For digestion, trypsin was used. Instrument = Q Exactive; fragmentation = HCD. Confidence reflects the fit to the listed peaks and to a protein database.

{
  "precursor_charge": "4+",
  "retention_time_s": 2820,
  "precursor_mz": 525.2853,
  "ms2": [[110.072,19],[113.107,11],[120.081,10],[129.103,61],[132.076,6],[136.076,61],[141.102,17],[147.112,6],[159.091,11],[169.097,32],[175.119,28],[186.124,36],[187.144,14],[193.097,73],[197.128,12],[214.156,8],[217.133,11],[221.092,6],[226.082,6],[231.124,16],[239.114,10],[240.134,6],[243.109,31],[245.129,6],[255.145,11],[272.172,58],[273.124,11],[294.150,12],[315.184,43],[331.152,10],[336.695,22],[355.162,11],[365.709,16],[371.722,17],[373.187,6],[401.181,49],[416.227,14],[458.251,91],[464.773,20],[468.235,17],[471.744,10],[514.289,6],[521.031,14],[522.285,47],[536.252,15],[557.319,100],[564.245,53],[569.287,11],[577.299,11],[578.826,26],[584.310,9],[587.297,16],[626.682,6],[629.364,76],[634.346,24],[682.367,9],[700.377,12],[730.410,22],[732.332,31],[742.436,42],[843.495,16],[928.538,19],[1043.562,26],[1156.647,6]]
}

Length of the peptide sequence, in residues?
The peptide has 17 residues.

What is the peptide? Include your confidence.
GYKHTLNQIDSVK(cam)VWPR (highly likely, 90%)

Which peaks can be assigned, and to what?
y4 (557.319); y3 (458.251); a2 (193.097); immonium Y (136.076); y2 (272.172); y8 2+ (522.285); y5 (742.436); NQ internal (243.109); y1 (175.119); y8 (1043.562); y9 2+ (578.826); y10-NH3 2+ (634.346); y7 2+ (464.773); y7 (928.538); immonium H (110.072); b4-H2O (468.235); y5 2+ (371.722); b5 (587.297); p-NH3 4+ (521.031); b5 2+ (294.150); b6 (700.377); y2-NH3 (255.145); immonium W (159.091); b5-H2O (569.287); b8 2+ (471.744); HT internal (239.114); b6-H2O (682.367); y9 (1156.647); b2 (221.092); y15 3+ (626.682)

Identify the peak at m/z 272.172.
m/z 272.172, ion y2, the last 2 residues (PR), charge 1+.

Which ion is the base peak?
Peak at m/z 557.319, assigned y4: the last 4 residues (VWPR), charge 1+.

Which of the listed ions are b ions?
b2, b5, b6 and b8.

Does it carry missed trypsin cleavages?
Cleavage was missed after K3, for a total of 1.